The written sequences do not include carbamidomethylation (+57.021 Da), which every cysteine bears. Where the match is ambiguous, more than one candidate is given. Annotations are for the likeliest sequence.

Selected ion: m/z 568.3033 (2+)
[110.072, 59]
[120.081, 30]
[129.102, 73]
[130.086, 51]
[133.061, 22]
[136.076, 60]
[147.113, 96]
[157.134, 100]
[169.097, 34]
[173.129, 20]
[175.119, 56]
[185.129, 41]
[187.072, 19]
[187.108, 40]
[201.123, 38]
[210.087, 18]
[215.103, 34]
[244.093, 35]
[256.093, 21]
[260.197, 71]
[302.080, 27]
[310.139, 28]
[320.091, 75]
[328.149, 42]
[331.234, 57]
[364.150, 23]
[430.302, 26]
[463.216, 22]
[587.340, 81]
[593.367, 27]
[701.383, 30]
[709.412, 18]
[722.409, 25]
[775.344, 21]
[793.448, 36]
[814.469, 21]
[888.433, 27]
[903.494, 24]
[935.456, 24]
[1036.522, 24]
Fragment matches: y1 +K at 147.113 | y2 +L at 260.197 | y3 +A at 331.234 | y4 +V at 430.302 | y5 +Y at 593.367 | y6 +E at 722.409 | y7 +A at 793.448 | y9 +DQ at 1036.522 | b2 +VD at 215.103 | y1-H2O at 129.102 | y1-NH3 at 130.086 | y8-H2O at 903.494 | a2 at 187.108 | int. AEY at 364.150 | int. AEYV at 463.216 | immonium Y at 136.076
Likeliest peptide: VDQAEYVALK
Confidence in the match: near certain
Modifications: none
Calculated monoisotopic mass: 1134.5921 Da
Matched intensity: 44%
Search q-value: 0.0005
Precursor neutral mass: 1134.592 Da
Order not fixed by the main ion series: none

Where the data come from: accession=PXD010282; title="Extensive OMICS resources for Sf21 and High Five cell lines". Organisms in this study: Spodoptera frugiperda and Trichoplusia ni. Conditions of this sample: strain: Sf21; material: cells; extract: tryptic peptides, high pH reversed-phase prefractionated; method: MaxQuant Andromeda peak list, HCD FTMS. Protein digestion was performed with trypsin. Multiply charged fragments may be listed at their singly charged m/z, since the data were charge-deconvoluted.